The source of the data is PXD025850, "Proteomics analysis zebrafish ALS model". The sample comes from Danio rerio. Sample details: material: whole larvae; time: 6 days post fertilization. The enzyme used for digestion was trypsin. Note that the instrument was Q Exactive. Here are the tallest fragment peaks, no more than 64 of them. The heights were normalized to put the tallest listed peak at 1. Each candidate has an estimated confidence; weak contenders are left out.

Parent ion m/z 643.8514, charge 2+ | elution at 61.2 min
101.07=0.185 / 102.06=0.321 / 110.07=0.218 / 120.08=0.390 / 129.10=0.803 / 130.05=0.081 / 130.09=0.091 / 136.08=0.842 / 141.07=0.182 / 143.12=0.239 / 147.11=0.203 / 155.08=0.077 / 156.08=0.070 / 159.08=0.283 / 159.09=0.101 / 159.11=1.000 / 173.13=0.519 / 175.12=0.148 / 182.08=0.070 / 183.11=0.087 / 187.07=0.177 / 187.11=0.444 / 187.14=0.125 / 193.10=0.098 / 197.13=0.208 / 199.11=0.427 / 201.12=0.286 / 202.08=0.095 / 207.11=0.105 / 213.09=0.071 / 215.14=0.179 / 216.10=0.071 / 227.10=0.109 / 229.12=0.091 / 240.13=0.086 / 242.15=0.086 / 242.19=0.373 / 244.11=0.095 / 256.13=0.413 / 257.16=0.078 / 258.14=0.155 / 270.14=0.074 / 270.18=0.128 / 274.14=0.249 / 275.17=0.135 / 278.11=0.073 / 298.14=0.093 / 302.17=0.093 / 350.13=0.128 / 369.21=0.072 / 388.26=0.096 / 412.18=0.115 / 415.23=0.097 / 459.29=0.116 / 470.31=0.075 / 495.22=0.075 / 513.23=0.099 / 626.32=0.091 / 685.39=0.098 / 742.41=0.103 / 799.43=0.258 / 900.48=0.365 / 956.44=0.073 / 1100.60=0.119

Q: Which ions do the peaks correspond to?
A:
147.11,y1 +K
275.17,y2 +Q
388.26,y3 +I
459.29,y4 +A
685.39,y6 +PE
742.41,y7 +G
799.43,y8 +G
900.48,y9 +T
1100.60,y11 +SI
187.11,b2 +SV
274.14,b3 +S
129.10,y1-H2O
130.09,y1-NH3
257.16,y2-H2O
258.14,y2-NH3
256.13,b3-H2O
369.21,b4-H2O
159.11,a2
216.10,internal-TGG
298.14,internal-PEA
302.17,internal-SIT
101.07,imm Q
102.06,imm E

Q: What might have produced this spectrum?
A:
1. SVSITGGPEAIQK (0.99)

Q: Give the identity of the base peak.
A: m/z 159.11 represents a2, namely the first 2 residues (SV), charge 1+, minus CO.

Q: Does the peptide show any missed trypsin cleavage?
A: Count: 0.

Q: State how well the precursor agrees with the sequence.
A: Calculated m/z: 643.8512; error: +0.4 ppm.

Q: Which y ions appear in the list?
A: y1, y2, y3, y4, y6, y7, y8, y9 and y11.